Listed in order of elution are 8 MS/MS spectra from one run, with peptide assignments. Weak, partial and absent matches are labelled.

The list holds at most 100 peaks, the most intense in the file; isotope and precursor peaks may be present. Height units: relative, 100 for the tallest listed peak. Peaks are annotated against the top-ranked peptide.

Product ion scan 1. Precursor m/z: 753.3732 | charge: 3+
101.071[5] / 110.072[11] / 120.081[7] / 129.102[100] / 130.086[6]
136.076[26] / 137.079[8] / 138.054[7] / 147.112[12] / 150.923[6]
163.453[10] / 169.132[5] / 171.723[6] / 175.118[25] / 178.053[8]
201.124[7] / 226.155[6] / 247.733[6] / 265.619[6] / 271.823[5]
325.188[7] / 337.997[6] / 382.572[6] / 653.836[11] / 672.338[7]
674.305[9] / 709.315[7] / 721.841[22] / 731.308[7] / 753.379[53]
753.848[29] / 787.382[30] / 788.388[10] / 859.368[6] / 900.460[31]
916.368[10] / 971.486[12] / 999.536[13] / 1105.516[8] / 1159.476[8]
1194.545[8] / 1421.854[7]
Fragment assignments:
mz,ion
147.112,y1+
916.368,y7+
1159.476,y9+
674.305,b7+
787.382,b8+
900.460,b9+
999.536,b10+
129.102,y1-H2O+
130.086,y1-NH3+
1194.545,y10-CH4SO+
101.071,immonium Q
136.076,immonium Y
788.388,b8+ 13C
Plausible peptides:
1. KGGDQTSLLVVDKETDNM[Oxidation]YK via the M+1 peak	90%
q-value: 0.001

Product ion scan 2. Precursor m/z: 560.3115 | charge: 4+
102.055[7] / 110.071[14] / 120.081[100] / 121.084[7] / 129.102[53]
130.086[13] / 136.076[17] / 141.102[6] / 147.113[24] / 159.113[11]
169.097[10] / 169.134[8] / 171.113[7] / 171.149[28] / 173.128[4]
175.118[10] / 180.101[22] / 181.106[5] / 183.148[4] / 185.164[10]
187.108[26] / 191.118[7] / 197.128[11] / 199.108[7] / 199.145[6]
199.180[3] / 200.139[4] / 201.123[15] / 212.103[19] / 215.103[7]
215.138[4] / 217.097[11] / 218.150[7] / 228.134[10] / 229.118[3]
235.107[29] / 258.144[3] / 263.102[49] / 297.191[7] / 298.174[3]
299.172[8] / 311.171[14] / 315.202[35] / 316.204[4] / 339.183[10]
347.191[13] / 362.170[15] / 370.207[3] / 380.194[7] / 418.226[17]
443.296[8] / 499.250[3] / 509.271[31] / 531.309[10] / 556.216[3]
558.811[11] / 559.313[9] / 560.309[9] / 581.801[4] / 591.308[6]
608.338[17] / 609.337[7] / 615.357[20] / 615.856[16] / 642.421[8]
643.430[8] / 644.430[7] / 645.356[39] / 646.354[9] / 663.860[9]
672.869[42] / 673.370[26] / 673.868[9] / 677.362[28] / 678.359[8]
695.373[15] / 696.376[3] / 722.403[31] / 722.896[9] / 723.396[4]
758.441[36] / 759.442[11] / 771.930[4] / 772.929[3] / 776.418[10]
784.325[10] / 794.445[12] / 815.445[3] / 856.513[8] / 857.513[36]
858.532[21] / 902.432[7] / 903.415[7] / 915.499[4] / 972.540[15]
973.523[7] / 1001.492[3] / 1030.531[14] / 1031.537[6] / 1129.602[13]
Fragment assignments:
mz,ion
147.113,y1+
218.150,y2+
315.202,y3+
443.296,y4+
615.357,y10++
672.869,y11++
722.403,y12++
771.930,y13++
815.445,y14++
197.128,b2+
298.174,b3+
509.271,b5+
608.338,b6+
695.373,b7+
794.445,b8+
129.102,y1-H2O+
130.086,y1-NH3+
200.139,y2-H2O+
201.123,y2-NH3+
297.191,y3-H2O+
663.860,y11-H2O++
591.308,b6-NH3+
677.362,b7-H2O+
169.134,a2+
311.171,internal-PNV
102.055,immonium E
316.204,y3+ 13C
609.337,b6+ 13C
615.856,y10++ 13C
673.370,y11++ 13C
673.868,y11++ 13C2
678.359,b7-H2O+ 13C
696.376,b7+ 13C
Plausible peptides:
1. VPTPNVSVVDLTC[+71.0371]RLEKPAK via the M+1 peak	90%

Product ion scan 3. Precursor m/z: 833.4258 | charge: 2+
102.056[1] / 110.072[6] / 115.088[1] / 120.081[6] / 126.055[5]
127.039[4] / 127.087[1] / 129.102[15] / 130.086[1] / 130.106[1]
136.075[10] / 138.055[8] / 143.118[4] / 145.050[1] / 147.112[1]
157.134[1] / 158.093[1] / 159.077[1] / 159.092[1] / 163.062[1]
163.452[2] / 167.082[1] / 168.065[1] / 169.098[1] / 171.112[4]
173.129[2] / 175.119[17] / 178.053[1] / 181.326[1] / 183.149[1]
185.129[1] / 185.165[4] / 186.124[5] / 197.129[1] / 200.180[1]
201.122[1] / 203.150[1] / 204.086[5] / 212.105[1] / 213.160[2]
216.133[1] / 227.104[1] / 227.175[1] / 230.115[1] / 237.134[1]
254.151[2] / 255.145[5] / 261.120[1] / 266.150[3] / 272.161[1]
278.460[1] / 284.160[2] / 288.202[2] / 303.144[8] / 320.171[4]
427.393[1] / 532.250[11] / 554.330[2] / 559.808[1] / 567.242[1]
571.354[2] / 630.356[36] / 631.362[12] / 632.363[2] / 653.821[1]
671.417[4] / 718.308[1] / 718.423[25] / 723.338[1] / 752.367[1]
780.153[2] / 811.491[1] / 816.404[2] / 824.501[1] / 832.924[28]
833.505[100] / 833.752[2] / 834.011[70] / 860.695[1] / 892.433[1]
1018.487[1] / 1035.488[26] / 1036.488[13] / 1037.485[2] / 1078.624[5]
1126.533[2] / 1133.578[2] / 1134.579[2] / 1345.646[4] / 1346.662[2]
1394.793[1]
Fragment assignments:
mz,ion
175.119,y1+
288.202,y2+
630.356,y6+
320.171,b2+
532.250,b4+
1035.488,b8+
158.093,y1-NH3+
303.144,b2-NH3+
832.924,prec++
143.118,internal-GL-CO
171.112,internal-GL
120.081,immonium F
136.075,immonium Y
631.362,y6+ 13C
632.363,y6+ 13C2
1036.488,b8+ 13C
1037.485,b8+ 13C2
Plausible peptides:
1. YRPDQFLDPTSGLR via the M+1 peak	65%

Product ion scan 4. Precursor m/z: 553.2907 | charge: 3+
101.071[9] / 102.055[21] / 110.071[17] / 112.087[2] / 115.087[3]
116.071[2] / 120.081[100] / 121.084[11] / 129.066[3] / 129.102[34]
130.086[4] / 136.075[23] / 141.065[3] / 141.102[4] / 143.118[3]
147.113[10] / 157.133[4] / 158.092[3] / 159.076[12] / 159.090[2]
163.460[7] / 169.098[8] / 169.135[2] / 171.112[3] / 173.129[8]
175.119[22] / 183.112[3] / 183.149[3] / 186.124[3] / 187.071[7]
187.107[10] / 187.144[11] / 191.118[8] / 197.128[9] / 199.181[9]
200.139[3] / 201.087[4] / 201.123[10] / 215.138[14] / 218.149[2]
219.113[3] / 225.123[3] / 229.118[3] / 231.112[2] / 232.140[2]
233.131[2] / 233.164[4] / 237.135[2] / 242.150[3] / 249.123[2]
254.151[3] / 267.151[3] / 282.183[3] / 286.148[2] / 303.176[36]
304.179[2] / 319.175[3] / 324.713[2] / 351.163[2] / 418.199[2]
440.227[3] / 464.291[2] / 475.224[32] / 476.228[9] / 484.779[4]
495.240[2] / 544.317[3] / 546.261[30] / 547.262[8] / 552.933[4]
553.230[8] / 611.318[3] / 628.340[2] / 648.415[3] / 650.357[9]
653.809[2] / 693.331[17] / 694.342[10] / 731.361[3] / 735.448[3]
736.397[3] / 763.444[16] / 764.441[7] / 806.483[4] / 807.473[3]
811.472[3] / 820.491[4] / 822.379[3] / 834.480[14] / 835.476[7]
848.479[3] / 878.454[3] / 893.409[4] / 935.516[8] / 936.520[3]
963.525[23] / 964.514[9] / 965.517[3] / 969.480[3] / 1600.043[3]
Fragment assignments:
mz,ion
175.119,y1+
232.140,y2+
303.176,y3+
418.199,y4+
475.224,y5+
546.261,y6+
693.331,y7+
822.379,y8+
893.409,y9+
187.071,b2+
440.227,b4+
650.357,b6+
763.444,b7+
834.480,b8+
963.525,b9+
158.092,y1-NH3+
286.148,y3-NH3+
495.240,y10-NH3++
611.318,b12-NH3++
159.076,a2+
735.448,a7+
806.483,a8+
101.071,internal-AG-CO
129.066,internal-AG
141.102,internal-AP-CO
169.098,internal-AP
191.118,internal-FA-CO
201.087,internal-AE
219.113,internal-FA
648.415,internal-PRPLLA
102.055,immonium E
112.087,immonium R-NH3
120.081,immonium F
121.084,immonium F 13C
304.179,y3+ 13C
476.228,y5+ 13C
547.262,y6+ 13C
764.441,b7+ 13C
835.476,b8+ 13C
Plausible peptides:
1. DAPRPLLAEFAGDAGR via the M+2 peak	99%
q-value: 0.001

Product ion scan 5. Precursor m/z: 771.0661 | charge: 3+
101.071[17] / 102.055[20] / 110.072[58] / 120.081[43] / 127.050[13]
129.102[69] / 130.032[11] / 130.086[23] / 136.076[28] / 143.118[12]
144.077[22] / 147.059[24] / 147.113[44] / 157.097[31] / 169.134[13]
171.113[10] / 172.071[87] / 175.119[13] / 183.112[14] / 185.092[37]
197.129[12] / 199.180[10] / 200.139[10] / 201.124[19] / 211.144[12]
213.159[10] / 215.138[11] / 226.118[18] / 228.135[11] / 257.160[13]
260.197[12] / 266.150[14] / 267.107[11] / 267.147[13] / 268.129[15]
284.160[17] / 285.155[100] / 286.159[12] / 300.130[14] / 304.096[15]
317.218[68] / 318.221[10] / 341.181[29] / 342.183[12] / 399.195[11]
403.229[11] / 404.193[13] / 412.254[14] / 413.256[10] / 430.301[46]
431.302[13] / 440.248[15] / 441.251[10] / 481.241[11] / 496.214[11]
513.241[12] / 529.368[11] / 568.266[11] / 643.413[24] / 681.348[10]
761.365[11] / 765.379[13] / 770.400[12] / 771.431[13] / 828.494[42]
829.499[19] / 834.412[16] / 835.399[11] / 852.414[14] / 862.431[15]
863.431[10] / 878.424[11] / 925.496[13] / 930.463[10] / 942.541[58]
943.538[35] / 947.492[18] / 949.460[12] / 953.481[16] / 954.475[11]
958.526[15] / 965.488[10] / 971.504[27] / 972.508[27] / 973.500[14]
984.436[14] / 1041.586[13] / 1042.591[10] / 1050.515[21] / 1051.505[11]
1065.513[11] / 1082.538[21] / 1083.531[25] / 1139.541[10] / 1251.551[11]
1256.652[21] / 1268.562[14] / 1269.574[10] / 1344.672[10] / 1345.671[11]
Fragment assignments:
mz,ion
147.113,y1+
260.197,y2+
317.218,y3+
430.301,y4+
529.368,y5+
643.413,y6+
828.494,y8+
942.541,y9+
1041.586,y10+
1344.672,y12+
172.071,b2+
285.155,b3+
765.379,b7+
852.414,b8+
965.488,b9+
1139.541,b10+
129.102,y1-H2O+
130.086,y1-NH3+
925.496,y9-NH3+
267.147,b3-H2O+
268.129,b3-NH3+
834.412,b8-H2O+
835.399,b8-NH3+
947.492,b9-H2O+
1251.551,b11-NH3+
144.077,a2+
257.160,a3+
770.400,prec+++
143.118,internal-GL-CO
171.113,internal-GL
183.112,internal-SI-H2O
197.129,internal-LT-H2O
201.124,internal-SI
213.159,internal-VI
215.138,internal-LT
267.107,internal-EH
300.130,internal-NGQ
304.096,internal-C[+71.0371]E
399.195,internal-VNGQ
481.241,internal-LTEH
101.071,immonium Q
102.055,immonium E
110.072,immonium H
286.159,b3+ 13C
318.221,y3+ 13C
431.302,y4+ 13C
829.499,y8+ 13C
943.538,y9+ 13C
1042.591,y10+ 13C
1345.671,y12+ 13C
Plausible peptides:
1. NGLLTEHSIC[+71.0371]EVNGQNVIGLK via the M+2 peak	80%
2. NGLLTEHSIC[+71.0371]EVN[+0.9840]GQNVIGLK via the M+1 peak	10%
A deamidated peptide is hard to tell from a heavier isotope of the unmodified one.

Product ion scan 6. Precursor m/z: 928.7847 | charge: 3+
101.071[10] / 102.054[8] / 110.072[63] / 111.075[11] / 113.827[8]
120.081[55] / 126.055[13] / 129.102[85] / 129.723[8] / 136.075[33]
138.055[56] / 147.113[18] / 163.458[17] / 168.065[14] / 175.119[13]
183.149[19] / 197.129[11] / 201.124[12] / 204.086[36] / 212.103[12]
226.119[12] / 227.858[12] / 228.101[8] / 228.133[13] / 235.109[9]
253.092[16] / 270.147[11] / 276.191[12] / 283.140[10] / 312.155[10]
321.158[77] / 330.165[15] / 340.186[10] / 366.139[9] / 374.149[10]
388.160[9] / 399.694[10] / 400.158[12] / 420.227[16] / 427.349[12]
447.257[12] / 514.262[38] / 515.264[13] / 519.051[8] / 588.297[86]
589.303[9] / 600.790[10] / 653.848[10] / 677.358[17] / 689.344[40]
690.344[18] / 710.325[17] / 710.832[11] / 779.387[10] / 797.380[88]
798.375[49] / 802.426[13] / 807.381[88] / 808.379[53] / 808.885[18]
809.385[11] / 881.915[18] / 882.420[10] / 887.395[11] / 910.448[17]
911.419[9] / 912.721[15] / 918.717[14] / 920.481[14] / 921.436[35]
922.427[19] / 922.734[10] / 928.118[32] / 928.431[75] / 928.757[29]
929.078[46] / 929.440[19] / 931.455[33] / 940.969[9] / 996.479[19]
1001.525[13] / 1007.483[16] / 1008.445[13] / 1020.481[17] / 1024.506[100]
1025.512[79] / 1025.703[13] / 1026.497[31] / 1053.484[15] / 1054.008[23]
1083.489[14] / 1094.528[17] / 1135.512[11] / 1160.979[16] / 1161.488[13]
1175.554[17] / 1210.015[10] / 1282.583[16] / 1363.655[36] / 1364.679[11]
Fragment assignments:
mz,ion
147.113,y1+
321.158,y2+
420.227,y3+
677.358,y5+
921.436,y7+
1020.481,y8+
1282.583,y10+
710.325,y11++
514.262,b4+
797.380,b7+
910.448,b8+
1024.506,b9+
881.915,b15++
931.455,b16++
1053.484,b18++
129.102,y1-H2O+
1007.483,b9-NH3+
922.427,prec-NH3+++
928.118,prec+++
340.186,internal-ELP
400.158,internal-HDF
102.054,immonium E
110.072,immonium H
120.081,immonium F
111.075,immonium H 13C
515.264,b4+ 13C
710.832,y11++ 13C
882.420,b15++ 13C
1025.512,b9+ 13C
Plausible peptides:
1. RDELPADLNPLEHDFVEDKEVC[+71.0371]K via the M+2 peak	90%

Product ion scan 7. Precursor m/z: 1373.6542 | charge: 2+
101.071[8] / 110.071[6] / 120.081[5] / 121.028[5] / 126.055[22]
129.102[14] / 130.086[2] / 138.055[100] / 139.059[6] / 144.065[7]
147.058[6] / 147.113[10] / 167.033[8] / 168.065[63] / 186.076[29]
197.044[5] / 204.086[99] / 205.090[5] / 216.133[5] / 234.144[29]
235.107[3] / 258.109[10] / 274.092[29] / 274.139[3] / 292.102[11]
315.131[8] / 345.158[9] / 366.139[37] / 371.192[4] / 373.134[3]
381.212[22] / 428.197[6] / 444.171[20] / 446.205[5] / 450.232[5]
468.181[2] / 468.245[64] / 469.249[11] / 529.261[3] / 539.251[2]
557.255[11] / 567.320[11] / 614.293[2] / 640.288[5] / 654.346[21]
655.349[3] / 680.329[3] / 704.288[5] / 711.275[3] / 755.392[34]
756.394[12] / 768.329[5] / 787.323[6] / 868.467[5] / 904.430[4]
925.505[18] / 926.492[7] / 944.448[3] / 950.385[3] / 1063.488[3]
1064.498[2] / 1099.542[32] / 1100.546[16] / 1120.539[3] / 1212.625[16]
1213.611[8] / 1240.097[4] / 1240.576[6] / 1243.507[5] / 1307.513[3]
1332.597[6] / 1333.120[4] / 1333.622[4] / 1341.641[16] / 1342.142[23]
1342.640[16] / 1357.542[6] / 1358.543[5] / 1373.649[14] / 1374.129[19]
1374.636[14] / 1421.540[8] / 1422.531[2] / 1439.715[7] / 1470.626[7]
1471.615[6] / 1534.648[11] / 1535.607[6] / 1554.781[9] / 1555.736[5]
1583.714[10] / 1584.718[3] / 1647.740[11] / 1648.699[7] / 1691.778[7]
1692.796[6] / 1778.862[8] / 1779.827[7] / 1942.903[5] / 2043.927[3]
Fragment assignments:
mz,ion
147.113,y1+
234.144,y2+
381.212,y3+
468.245,y4+
567.320,y5+
654.346,y6+
755.392,y7+
868.467,y8+
925.505,y9+
1099.542,y10+
1212.625,y11+
1554.781,y14+
1778.862,y16+
315.131,b3+
444.171,b4+
557.255,b5+
704.288,b6+
1307.513,b11+
1421.540,b12+
711.275,b12++
1534.648,b13+
1647.740,b14+
129.102,y1-H2O+
130.086,y1-NH3+
216.133,y2-H2O+
450.232,y4-H2O+
539.251,b5-H2O+
640.288,b6-CH4SO+
787.323,b7-H2O+
950.385,b8-H2O+
529.261,a5+
1341.641,prec-CH4SO++
274.139,internal-SVS
345.158,internal-IC[+71.0371]G
371.192,internal-QEL
373.134,internal-DQE
446.205,internal-C[+71.0371]GIT
101.071,immonium Q
110.071,immonium H
120.081,immonium F
469.249,y4+ 13C
655.349,y6+ 13C
756.394,y7+ 13C
1100.546,y10+ 13C
1342.142,prec-CH4SO++ 13C
1342.640,prec-CH4SO++ 13C2
Plausible peptides:
1. ADQELM[+15.9949]TYSHDNIIC[+71.0371]GITSVSFSK	90%

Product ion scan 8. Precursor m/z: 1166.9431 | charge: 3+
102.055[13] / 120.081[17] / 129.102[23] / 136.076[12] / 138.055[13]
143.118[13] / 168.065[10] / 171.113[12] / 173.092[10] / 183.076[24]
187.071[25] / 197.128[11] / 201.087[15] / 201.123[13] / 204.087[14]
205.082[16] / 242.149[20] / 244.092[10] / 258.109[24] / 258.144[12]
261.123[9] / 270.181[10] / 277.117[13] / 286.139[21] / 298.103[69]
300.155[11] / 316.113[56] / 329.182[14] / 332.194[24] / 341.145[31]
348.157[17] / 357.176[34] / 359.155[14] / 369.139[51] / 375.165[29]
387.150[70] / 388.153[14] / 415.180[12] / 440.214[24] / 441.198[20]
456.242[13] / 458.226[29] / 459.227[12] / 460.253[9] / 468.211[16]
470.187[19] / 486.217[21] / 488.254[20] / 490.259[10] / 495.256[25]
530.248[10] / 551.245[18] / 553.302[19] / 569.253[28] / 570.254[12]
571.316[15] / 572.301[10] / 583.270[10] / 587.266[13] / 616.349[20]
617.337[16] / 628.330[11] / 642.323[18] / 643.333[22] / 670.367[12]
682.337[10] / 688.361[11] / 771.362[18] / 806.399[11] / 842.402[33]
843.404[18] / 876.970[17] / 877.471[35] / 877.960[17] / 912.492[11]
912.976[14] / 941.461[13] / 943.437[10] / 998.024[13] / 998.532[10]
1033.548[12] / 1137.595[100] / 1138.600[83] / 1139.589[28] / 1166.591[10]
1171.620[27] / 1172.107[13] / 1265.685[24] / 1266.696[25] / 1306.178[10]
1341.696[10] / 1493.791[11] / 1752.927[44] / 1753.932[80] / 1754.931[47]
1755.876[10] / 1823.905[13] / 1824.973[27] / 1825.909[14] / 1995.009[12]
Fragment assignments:
mz,ion
332.194,y3+
495.256,y4+
642.323,y5+
771.362,y6+
842.402,y7+
941.461,y8+
1137.595,y10+
1265.685,y11+
1493.791,y13+
1753.932,y15+
877.471,y15++
1824.973,y16+
912.976,y16++
998.024,y18++
1033.548,y19++
1171.620,y21++
1306.178,y24++
1341.696,y25++
201.087,b2+
316.113,b3+
387.150,b4+
486.217,b5+
587.266,b6+
943.437,b10+
129.102,y1-H2O+
258.144,y2-NH3+
183.076,b2-H2O+
298.103,b3-H2O+
369.139,b4-H2O+
468.211,b5-H2O+
569.253,b6-H2O+
682.337,b7-H2O+
1172.107,b23-NH3++
102.055,a1+
173.092,a2+
359.155,a4+
458.226,a5+
143.118,internal-AV-CO
171.113,internal-AV
187.071,internal-AD
197.128,internal-PV
201.123,internal-VT
242.149,internal-AGL
244.092,internal-DAG
258.109,internal-ADA
261.123,internal-PY
270.181,internal-GLV
277.117,internal-FE
286.139,internal-DAV
300.155,internal-LDA
348.157,internal-FEA
357.176,internal-ADAV
120.081,immonium F
136.076,immonium Y
388.153,b4+ 13C
459.227,a5+ 13C
570.254,b6-H2O+ 13C
843.404,y7+ 13C
998.532,y18++ 13C
1138.600,y10+ 13C
1266.696,y11+ 13C
1754.931,y15+ 13C
Plausible peptides:
1. EADAVTLDAGLVFEAGLAPYN[Deamidated]LKPVVAEFYGQK via the M+2 peak	90%

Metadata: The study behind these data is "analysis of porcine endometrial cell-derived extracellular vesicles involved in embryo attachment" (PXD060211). The origin of the sample is Sus scrofa domesticus. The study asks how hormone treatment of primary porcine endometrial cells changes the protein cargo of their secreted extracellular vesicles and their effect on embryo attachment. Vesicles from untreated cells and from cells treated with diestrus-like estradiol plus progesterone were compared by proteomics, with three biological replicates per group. EVs isolated from serum-free conditioned medium of primary endometrial cells; proteins separated by 12.5% SDS-PAGE, in-gel trypsin digestion; nano-RP C18 LC (100 min gradient) on Q Exactive Plus, DDA; emPAI quantification. Sample details: strain: primary endometrial cells; material: extracellular vesicles from cell culture medium; medium: DMEM without fetal bovine serum. Proteolysis was carried out with trypsin.